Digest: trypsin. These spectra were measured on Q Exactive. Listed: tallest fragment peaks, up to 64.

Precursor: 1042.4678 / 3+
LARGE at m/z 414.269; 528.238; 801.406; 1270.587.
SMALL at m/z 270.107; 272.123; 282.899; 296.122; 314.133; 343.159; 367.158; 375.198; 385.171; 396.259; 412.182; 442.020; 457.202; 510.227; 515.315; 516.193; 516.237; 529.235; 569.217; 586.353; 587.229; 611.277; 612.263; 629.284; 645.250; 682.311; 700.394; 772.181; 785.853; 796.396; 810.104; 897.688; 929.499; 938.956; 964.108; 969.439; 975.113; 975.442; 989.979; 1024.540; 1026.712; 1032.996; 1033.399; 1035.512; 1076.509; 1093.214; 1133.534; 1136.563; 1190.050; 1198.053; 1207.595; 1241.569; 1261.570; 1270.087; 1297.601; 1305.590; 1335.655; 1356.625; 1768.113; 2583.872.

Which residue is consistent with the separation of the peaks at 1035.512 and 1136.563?
Gap of 101.051 observed, consistent with residue mass 101.048 for threonine (T).

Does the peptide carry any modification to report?
No, there is none to report.

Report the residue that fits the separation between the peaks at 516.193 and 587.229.
The gap equals 71.036 and corresponds to alanine (A), which has a residue mass of 71.037.

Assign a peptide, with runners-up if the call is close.
SDPDTAGSENSSTGVEQQQATPHPSLEAER - very high

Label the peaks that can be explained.
375.198 = y3, 801.406 = y7, 1035.512 = y9, 1136.563 = y10, 1207.595 = y11, 1335.655 = y12, 796.396 = y14++, 938.956 = y17++, 1032.996 = y19++, 1076.509 = y20++, 1133.534 = y21++, 1198.053 = y22++, 1241.569 = y23++, 1270.087 = y24++, 1305.590 = y25++, 975.113 = y28+++, 516.193 = b5, 587.229 = b6, 1261.570 = y24-NH3++, 569.217 = b6-H2O, 272.123 = a3, 296.122 = int. PDT-H2O, 314.133 = int. PDT, 385.171 = int. PDTA, 975.442 = y28+++ isotope, 1270.587 = y24++ isotope